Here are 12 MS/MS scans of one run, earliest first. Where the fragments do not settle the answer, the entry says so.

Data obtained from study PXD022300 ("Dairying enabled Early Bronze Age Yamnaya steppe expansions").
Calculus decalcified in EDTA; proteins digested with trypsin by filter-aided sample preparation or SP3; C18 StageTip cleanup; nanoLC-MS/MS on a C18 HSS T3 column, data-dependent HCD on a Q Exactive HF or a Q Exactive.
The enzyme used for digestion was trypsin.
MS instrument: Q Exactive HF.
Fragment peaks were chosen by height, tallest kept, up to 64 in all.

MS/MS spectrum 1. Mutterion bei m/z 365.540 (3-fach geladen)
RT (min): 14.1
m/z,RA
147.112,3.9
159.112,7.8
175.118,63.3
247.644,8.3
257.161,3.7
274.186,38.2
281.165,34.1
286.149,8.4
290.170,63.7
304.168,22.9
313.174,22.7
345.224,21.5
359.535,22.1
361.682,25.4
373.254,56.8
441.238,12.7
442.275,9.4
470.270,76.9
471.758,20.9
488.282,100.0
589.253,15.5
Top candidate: ERIAHDVVR, confident, 99%
Molecular formula: C46H79N17O14; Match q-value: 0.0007
Assignments: 175.118: y1; 274.186: y2; 373.254: y3; 488.282: y4; 313.174: y5²⁺; 286.149: b2; 470.270: b4; 304.168: b5²⁺; 361.682: b6²⁺; 257.161: y2-NH3; 442.275: a4; 359.535: prec-H2O³⁺

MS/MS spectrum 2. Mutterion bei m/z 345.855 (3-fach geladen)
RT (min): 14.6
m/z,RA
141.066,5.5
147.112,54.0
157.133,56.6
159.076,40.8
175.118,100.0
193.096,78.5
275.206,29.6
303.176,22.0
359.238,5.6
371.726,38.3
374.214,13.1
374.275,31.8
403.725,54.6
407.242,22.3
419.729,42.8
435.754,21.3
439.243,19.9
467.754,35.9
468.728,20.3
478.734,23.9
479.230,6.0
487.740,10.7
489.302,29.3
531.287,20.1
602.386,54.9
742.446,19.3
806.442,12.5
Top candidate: TGAGM(+15.99)LDVKK, confident, 99%
Molecular formula: C43H78N12O15S; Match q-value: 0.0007
Assignments: 147.112: y1; 275.206: y2; 374.275: y3; 489.302: y4; 602.386: y5; 806.442: y7; 403.725: y7²⁺; 439.243: y8²⁺; 467.754: y9²⁺; 159.076: b2; 742.446: y7-CH4SO; 371.726: y7-CH4SO²⁺; 407.242: y8-CH4SO²⁺; 435.754: y9-CH4SO²⁺; 141.066: b2-H2O

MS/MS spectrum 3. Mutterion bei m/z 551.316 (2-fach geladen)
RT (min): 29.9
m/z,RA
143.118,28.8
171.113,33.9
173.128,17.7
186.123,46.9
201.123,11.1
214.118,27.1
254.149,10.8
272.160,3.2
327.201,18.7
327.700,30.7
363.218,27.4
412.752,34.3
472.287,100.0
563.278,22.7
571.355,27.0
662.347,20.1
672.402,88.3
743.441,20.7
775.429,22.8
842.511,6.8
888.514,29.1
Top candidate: NVILVGASGSGK, probable, 90%
Molecular formula: C47H84N14O16; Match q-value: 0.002
Assignments: 563.278: y7; 662.347: y8; 775.429: y9; 888.514: y10; 214.118: b2; 327.201: b3; 186.123: a2

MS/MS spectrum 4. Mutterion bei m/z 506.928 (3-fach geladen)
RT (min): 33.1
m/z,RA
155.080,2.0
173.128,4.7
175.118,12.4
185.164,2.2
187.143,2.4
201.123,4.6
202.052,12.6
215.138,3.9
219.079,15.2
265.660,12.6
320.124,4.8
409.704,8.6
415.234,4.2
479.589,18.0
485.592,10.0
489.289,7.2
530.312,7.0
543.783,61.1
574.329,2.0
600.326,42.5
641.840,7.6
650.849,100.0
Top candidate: AM(+15.99)TLAGELADAQRR, probable, 90%
Molecular formula: C61H107N21O22S; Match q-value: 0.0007
Assignments: 175.118: y1; 530.312: y4; 265.660: y4²⁺; 415.234: y7²⁺; 543.783: y10²⁺; 600.326: y11²⁺; 650.849: y12²⁺; 219.079: b2; 320.124: b3; 641.840: y12-H2O²⁺; 155.080: b2-CH4SO; 485.592: prec-CH4SO³⁺; 187.143: int. TL-CO; 215.138: int. TL

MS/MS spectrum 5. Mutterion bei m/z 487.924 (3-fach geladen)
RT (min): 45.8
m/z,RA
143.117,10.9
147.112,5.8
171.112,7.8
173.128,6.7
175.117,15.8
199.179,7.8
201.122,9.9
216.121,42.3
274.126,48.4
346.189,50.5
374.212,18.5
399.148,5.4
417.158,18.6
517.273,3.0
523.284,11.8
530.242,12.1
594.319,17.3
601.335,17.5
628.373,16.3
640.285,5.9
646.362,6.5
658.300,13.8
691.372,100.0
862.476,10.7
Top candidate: TGEEIQIPAGYGVK, confident, 99%
Molecular formula: C65H104N16O22; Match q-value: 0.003
Assignments: 147.112: y1; 523.284: y5; 594.319: y6; 691.372: y7; 346.189: y7²⁺; 417.158: b4; 530.242: b5; 658.300: b6; 399.148: b4-H2O; 640.285: b6-H2O

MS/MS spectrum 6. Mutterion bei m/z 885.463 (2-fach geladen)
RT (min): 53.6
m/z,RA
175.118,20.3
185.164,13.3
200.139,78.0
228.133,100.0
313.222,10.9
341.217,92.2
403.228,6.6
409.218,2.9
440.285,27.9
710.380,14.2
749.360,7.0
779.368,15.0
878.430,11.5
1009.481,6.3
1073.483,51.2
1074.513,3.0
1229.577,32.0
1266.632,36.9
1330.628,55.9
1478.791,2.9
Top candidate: NILVTGVTM(+15.99)DTSIAYR, confident, 99%
Molecular formula: C76H128N20O26S; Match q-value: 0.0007
Assignments: 175.118: y1; 409.218: y3; 710.380: y6; 1073.483: y9; 1229.577: y11; 1330.628: y12; 228.133: b2; 341.217: b3; 440.285: b4; 1266.632: y12-CH4SO; 200.139: a2; 313.222: a3

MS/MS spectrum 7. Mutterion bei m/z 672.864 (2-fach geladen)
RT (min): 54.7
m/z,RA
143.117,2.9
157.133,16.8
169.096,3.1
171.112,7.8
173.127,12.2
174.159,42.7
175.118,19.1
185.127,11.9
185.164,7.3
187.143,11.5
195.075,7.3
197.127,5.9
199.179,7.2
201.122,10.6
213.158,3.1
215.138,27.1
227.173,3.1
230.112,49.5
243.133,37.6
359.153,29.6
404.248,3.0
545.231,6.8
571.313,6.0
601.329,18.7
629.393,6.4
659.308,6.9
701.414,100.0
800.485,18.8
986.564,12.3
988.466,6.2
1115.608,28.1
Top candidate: TQEWVPSIGLSK, probable, 90%
Molecular formula: C61H97N15O19; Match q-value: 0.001
Assignments: 404.248: y4; 701.414: y7; 800.485: y8; 986.564: y9; 1115.608: y10; 230.112: b2; 359.153: b3; 545.231: b4; 143.117: int. IG-CO; 171.112: int. IG; 173.127: int. SI-CO; 197.127: int. VP; 201.122: int. SI

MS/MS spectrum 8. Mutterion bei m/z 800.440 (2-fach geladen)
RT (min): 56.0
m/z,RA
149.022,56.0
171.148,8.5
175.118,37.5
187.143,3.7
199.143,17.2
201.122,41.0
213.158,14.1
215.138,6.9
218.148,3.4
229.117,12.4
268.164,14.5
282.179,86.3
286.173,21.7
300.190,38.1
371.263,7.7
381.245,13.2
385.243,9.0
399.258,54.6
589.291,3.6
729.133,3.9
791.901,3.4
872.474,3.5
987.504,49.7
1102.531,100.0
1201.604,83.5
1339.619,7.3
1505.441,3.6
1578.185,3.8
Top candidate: LSVVVDDAVLDEAVR, possible, 45%; or ISVVVDDAVLDEAVR, possible, 45%
The I/L forms fit the peaks equally well.
Assignments (first sequence): 175.118: y1; 589.291: y5; 872.474: y8; 987.504: y9; 1102.531: y10; 1201.604: y11; 201.122: b2; 300.190: b3; 399.258: b4; 282.179: b3-H2O; 381.245: b4-H2O; 371.263: a4; 171.148: int. VV-CO; 199.143: int. VV; 213.158: int. VL; 229.117: int. LD; 268.164: int. SVV-H2O; 286.173: int. SVV; 385.243: int. SVVV

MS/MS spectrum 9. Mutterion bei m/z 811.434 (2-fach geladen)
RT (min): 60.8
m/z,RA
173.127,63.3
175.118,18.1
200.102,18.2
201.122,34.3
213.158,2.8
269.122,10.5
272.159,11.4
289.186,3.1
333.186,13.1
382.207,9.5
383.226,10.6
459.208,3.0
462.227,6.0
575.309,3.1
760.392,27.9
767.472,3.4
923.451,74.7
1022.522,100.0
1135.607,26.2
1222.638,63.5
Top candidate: TVAQSIVYNALEGTR, confident, 99%
Molecular formula: C70H116N20O24; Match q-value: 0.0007
Assignments: 175.118: y1; 333.186: y3; 462.227: y4; 575.309: y5; 760.392: y7; 923.451: y8; 1022.522: y9; 1135.607: y10; 1222.638: y11; 201.122: b2; 272.159: b3; 382.207: b4-H2O; 173.127: a2; 200.102: int. AQ; 213.158: int. IV

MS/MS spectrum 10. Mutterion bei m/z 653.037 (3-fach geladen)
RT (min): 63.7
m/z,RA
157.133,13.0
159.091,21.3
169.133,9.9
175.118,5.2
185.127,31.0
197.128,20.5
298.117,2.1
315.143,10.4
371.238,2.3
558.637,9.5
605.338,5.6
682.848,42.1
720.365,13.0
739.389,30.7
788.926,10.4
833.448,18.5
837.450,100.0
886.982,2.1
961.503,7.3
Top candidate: AIVPVLPTREDFPYAIR, possible, 45%; or ALVPVLPTREDFPYAIR, possible, 45%
The I/L forms fit the peaks equally well.
Assignments (first sequence): 175.118: y1; 682.848: y11²⁺; 739.389: y12²⁺; 788.926: y13²⁺; 837.450: y14²⁺; 558.637: y14³⁺; 886.982: y15²⁺; 185.127: b2; 157.133: a2; 169.133: int. VP-CO; 197.128: int. VP

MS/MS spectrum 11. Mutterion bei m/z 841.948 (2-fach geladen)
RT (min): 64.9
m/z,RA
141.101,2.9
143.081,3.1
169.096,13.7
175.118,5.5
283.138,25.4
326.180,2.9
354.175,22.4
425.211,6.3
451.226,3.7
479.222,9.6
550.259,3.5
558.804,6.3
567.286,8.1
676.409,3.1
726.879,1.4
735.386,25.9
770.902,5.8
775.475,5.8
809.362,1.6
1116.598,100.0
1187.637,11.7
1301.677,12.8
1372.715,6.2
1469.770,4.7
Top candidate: AAAPANAPEDVIAFVAR, confident, 99%
Molecular formula: C75H119N21O23; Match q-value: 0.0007
Assignments: 175.118: y1; 676.409: y6; 775.475: y7; 1116.598: y10; 558.804: y10²⁺; 1187.637: y11; 1301.677: y12; 1372.715: y13; 1469.770: y14; 735.386: y14²⁺; 770.902: y15²⁺; 143.081: b2; 567.286: b7; 726.879: y14-NH3²⁺; 479.222: b6-NH3; 550.259: b7-NH3; 141.101: int. AP-CO; 169.096: int. AP; 283.138: int. PAN; 354.175: int. APAN; 451.226: int. PANAP

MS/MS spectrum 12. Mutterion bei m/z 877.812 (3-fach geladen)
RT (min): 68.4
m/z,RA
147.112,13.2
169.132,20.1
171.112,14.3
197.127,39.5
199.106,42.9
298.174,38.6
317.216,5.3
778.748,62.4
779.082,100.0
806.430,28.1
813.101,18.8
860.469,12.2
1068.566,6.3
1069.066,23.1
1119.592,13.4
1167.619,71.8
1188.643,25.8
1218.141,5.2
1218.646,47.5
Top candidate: VPTPTGSLTDLTFIAEKEVSVEAVK, probable, 90%
Molecular formula: C118H195N27O40; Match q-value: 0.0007
Assignments: 147.112: y1; 317.216: y3; 860.469: y8; 1188.643: y11; 1068.566: y20²⁺; 1167.619: y22²⁺; 778.748: y22³⁺; 1218.141: y23²⁺; 197.127: b2; 298.174: b3; 169.132: a2; 171.112: int. AV; 199.106: int. PT; 779.082: y22³⁺ iso1